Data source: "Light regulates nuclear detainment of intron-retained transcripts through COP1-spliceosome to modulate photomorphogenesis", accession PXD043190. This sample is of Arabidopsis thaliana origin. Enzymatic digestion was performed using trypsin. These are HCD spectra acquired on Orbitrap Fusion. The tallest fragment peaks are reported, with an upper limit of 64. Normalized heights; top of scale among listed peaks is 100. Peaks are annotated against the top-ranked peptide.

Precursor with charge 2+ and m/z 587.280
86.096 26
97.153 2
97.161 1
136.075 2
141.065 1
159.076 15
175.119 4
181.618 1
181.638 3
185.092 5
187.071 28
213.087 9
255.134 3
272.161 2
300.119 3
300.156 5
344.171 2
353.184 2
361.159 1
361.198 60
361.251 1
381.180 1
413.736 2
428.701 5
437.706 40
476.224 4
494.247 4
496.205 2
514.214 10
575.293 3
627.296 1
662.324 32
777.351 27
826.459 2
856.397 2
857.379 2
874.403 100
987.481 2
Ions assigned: {"175.119": "y(1) +R", "361.198": "y(2) +W", "476.224": "y(3) +D", "575.293": "y(4) +V", "662.324": "y(5) +S", "777.351": "y(6) +D", "874.403": "y(7) +P", "437.706": "y(7) 2+", "987.481": "y(8) +L", "494.247": "y(8) 2+", "187.071": "b(2) +DA", "300.156": "b(3) +L", "344.171": "y(2)-NH3", "856.397": "y(7)-H2O", "857.379": "y(7)-NH3", "428.701": "y(7)-H2O 2+", "159.076": "a(2)", "272.161": "a(3)", "185.092": "internal PD-CO", "213.087": "internal PD", "300.119": "internal PDS", "514.214": "internal PDSVD", "86.096": "imm. L/I"}
Shortlist: {"DALPDSVDWR": "very strong, 99%"}
Modified residues: none; Share of listed intensity explained: 94%; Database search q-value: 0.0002; Precursor neutral mass: 1172.545 Da; Peptide ends: one end was not made by the enzyme; Residues whose order the peaks leave open: D1-A2